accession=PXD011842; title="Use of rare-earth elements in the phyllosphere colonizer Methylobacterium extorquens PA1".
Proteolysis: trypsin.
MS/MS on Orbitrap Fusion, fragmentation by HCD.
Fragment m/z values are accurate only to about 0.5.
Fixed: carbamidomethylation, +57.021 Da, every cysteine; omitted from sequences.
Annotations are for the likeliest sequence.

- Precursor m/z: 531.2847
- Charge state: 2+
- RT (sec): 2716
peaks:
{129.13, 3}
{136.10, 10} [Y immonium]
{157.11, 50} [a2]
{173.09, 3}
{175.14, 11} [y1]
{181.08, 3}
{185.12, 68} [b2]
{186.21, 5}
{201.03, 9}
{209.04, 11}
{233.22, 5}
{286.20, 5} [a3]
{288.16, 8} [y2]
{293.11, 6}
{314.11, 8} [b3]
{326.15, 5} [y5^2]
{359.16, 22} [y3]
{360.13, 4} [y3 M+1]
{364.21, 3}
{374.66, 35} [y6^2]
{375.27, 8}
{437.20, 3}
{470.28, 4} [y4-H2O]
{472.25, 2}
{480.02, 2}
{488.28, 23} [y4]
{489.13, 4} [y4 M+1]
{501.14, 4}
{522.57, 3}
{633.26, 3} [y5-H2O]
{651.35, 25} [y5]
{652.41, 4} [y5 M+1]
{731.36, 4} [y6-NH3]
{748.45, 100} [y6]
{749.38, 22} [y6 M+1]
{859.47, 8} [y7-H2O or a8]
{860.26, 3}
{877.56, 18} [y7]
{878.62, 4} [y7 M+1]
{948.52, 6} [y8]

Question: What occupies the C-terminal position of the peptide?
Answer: Arginine, i.e. R.

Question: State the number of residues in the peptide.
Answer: Length: 9 residues.

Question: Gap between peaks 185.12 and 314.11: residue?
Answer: The residue matching the gap of 128.99 is glutamate (E), residue mass 129.04.

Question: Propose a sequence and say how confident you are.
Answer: LAEPYEALR
Match confidence: very high
Other candidates: none